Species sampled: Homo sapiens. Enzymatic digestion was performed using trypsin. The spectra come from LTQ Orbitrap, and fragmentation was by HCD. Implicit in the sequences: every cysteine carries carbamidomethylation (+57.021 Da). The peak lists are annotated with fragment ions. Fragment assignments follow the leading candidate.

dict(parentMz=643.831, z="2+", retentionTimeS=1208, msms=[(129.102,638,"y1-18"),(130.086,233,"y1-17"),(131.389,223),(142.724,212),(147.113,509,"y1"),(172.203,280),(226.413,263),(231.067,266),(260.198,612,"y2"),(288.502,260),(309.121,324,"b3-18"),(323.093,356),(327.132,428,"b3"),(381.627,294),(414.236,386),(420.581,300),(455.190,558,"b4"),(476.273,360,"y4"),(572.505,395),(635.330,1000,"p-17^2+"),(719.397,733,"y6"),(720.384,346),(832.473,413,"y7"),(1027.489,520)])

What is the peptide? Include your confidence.
[Gln->pyro-Glu]-QSQQLKDSELK
P(correct): 0.99

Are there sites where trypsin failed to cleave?
The enzyme failed to cut after K6, giving a count of 1.

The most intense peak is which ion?
What appears at m/z 635.330 is p-17^2+, namely the whole peptide after loss of ammonia.

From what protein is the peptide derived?
Centrosomal protein of 85 kDa (CEP85, Q6P2H3), residues 495 to 505.